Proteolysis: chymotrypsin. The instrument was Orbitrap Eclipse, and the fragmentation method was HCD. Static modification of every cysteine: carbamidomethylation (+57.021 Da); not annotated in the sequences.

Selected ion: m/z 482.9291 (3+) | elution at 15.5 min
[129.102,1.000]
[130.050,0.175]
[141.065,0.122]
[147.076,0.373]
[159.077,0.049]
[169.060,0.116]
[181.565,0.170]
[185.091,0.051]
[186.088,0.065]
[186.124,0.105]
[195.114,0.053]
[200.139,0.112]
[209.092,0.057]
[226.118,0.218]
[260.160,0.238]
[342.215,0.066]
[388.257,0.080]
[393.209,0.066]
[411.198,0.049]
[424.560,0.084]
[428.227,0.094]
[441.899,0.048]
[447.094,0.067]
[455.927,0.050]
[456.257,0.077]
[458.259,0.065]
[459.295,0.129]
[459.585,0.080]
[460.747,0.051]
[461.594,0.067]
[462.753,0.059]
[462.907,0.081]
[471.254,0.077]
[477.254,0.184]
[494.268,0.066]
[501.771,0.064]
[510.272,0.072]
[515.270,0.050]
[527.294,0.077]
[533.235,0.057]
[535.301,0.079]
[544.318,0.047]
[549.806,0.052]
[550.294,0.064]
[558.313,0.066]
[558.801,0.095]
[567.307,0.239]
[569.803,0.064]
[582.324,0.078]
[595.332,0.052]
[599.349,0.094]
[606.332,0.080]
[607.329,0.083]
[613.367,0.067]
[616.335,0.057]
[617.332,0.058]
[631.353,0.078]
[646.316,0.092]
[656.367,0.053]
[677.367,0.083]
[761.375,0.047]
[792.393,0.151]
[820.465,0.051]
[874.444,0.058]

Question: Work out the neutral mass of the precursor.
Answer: 1445.765 Da, obtained as 3 × (m/z − 1.00728).

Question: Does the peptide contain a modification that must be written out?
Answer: Yes, list oxidation on M9.

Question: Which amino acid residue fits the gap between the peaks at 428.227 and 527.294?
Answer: Peak-to-peak difference 99.067; matches valine (V), residue mass 99.068.

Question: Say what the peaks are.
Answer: y1 (147.076), y2 (260.160), y3 (388.257), y4 (459.295), y5 (606.332), y6 (677.367), y7 (792.393), y8++ (460.747), y10++ (567.307), y11++ (631.353), b2 (186.088), b4 (428.227), b5 (527.294), y1-NH3 (130.050), y6-CH4SO (613.367), y9-NH3++ (501.771), y10-CH4SO++ (535.301), y11-CH4SO++ (599.349), b2-NH3 (169.060), b4-NH3 (411.198), parent-CH4SO+++ (461.594), parent-NH3+++ (477.254), int. KNV (342.215), int. NKNV (456.257)

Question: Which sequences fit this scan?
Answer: ANKNVKDAM[Oxidation]AKIQ
Estimated probability: 99%